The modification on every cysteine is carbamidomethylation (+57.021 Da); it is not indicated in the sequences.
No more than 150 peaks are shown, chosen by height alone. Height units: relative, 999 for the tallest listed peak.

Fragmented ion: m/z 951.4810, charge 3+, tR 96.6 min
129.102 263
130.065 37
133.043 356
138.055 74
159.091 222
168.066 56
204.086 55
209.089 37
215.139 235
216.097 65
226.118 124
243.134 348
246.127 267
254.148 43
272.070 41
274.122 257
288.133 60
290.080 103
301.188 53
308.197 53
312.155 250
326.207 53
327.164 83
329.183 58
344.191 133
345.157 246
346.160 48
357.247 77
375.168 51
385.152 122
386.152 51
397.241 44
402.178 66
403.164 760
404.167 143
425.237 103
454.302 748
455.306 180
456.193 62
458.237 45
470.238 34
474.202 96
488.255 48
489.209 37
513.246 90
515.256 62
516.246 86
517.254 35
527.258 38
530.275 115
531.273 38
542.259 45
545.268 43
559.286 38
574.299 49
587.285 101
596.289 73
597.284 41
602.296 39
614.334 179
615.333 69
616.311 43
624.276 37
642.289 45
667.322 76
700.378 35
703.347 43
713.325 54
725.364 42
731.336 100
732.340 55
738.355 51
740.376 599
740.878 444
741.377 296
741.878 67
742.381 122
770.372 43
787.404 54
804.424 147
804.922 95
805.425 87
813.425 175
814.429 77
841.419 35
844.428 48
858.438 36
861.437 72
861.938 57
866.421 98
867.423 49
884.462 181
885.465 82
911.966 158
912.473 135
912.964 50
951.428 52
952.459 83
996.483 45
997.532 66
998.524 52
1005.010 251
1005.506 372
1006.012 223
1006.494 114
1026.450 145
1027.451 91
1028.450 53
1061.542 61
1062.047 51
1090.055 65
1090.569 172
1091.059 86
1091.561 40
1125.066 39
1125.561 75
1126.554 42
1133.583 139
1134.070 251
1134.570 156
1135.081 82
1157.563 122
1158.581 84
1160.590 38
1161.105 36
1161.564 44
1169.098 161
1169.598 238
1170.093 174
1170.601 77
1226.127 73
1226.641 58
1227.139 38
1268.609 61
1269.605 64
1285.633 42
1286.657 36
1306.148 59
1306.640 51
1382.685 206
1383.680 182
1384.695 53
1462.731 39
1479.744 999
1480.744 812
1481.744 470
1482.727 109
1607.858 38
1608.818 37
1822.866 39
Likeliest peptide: LECLASGIWTNKPPQCLAAQCPPLK (confidence 99%)
PTMs: only the fixed ones | Intensity explained: 76% | Cleavages seen: 20 of 24 | Source protein: P-selectin (SELP, P16109) | Position in protein: 242-266 | Measured neutral mass: 2851.421 Da
Fragment annotation:
357.247  y3
454.302  y4
614.334  y5
813.425  y7
884.462  y8
997.532  y9
1157.563  y10
1285.633  y11
1382.685  y12
1479.744  y13
740.376  y13^2+
1607.858  y14
804.424  y14^2+
861.437  y15^2+
911.966  y16^2+
1005.010  y17^2+
1061.542  y18^2+
1090.055  y19^2+
1133.583  y20^2+
1169.098  y21^2+
243.134  b2
403.164  b3
516.246  b4
587.285  b5
731.336  b7
844.428  b8
129.102  y1-18
725.364  y6-17
1268.609  y11-17
1462.731  y13-17
996.483  y17-17^2+
1125.066  y20-17^2+
1160.590  y21-17^2+
385.152  b3-18
713.325  b7-18
215.139  a2
375.168  a3
488.255  a4
559.286  a5
703.347  a7
216.097  int. TN
226.118  int. PQ
246.127  int. CL-28
272.070  int. EC-18
274.122  int. CL
288.133  int. WT
290.080  int. EC
308.197  int. PPL
329.183  int. LASG
344.191  int. TNK
345.157  int. CLA
402.178  int. WTN
458.237  int. GIWT
474.202  int. ECLA
596.289  int. PPQCL
667.322  int. PPQCLA
133.043  immonium C(cam)
159.091  immonium W
346.160  int. CLA isotope
386.152  b3-18 isotope
404.167  b3 isotope
455.306  y4 isotope
517.254  b4 isotope
615.333  y5 isotope
732.340  b7 isotope
740.878  y13^2+ isotope
741.377  y13^2+ 2nd isotope
741.878  y13^2+ 3rd isotope
804.922  y14^2+ isotope
805.425  y14^2+ 2nd isotope
814.429  y7 isotope
861.938  y15^2+ isotope
885.465  y8 isotope
912.473  y16^2+ isotope
1005.506  y17^2+ isotope
1006.012  y17^2+ 2nd isotope
1062.047  y18^2+ isotope
1125.561  y20-17^2+ isotope
1169.598  y21^2+ isotope
1170.093  y21^2+ 2nd isotope
1170.601  y21^2+ 3rd isotope
1269.605  y11-17 isotope
1383.680  y12 isotope
1384.695  y12 2nd isotope
1480.744  y13 isotope
1481.744  y13 2nd isotope

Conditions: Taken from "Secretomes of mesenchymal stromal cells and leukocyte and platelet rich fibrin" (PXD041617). The sample under study is from Homo sapiens. Recorded for this sample: material: L-PRF conditioned medium; extract: conditioned medium, 3 kDa ultrafiltration. Proteins were cut into peptides with trypsin. MS instrument: LTQ Orbitrap Elite | fragmentation: HCD.